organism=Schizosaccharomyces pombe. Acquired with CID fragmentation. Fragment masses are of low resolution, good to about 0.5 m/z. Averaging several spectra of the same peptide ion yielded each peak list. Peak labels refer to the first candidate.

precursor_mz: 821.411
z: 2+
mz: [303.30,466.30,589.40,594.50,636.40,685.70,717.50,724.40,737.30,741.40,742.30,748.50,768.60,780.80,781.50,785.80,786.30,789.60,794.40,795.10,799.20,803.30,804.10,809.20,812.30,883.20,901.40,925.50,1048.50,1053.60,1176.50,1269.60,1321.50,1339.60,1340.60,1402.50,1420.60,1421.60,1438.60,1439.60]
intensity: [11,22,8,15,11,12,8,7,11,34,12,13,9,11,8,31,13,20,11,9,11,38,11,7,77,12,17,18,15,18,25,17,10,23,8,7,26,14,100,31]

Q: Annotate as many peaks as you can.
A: y3 +VGK (303.30), y4 +Y (466.30), y5 +Q (594.50), y6 +M[+15.9949] (741.40), y8 +IA (925.50), y9 +Q (1053.60), y11 +SE (1269.60), b6 (589.40), b9 +QIA (901.40), b10 +M[+15.9949] (1048.50), b11 +Q (1176.50), b12 +Y (1339.60), b13 +V (1438.60), y6-NH3 (724.40), y7-H2O (794.40), b13-H2O (1420.60), y6 iso1 (742.30), b12 iso1 (1340.60), b13-H2O iso1 (1421.60), b13 iso1 (1439.60)

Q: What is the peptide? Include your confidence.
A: SALTSEQIAM[+15.9949]QYVGK, 99%

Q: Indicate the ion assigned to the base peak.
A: The m/z 1438.60 peak is b13, meaning the first 13 residues (SALTSEQIAMQYV), charge 1+.

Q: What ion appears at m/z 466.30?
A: The ion at m/z 466.30 is y4, corresponding to the last 4 residues (YVGK), charge 1+.

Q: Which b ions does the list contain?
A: b6, b9, b10, b11, b12 and b13.

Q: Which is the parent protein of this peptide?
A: 5'-3' exoribonuclease 1 (exo2, P40383), residues 760 to 774.